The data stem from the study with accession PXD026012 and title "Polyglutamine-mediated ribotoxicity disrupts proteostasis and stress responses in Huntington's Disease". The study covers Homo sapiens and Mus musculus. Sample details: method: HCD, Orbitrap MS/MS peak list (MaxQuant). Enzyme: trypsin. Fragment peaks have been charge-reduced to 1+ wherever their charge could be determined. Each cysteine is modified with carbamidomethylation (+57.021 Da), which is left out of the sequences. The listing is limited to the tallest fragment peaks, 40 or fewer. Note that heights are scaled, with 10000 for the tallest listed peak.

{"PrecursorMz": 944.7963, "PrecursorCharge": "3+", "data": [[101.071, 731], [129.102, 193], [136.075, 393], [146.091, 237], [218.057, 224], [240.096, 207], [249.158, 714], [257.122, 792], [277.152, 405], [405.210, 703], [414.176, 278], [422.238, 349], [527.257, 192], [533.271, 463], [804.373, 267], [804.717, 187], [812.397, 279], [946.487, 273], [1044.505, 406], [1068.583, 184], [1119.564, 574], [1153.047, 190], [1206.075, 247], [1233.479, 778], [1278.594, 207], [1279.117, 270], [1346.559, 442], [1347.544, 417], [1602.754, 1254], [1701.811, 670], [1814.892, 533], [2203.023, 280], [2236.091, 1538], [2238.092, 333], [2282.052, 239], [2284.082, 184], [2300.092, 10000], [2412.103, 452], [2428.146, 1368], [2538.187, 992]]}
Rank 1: YLQQPDCLLVGTNM[+15.9949]DNRLPLENGR, 90%
Modifications: oxidation on M14; Calculated mass: 2831.3694 Da; Precursor mass error: -0.8 ppm; Organism: Mus musculus; Order not fixed by the main ion series: Y1-L2, C7-L8, G11-D15, N16-R24
Explained peaks: 101.071 is imm. Q, 136.075 is imm. Y, 249.158 is a2, 257.122 is internal QQ, 277.152 is b2, 405.210 is b3, 533.271 is b4, 1044.505 is y18^2, 1068.583 is y9, 1206.075 is y21-NH3^2, 1278.594 is y22^2, 1602.754 is y14, 1701.811 is y15, 1814.892 is y16, 2203.023 is y19, 2236.091 is y20-CH4SO, 2282.052 is y20-H2O, 2300.092 is y20, 2428.146 is y21, 2538.187 is y22-H2O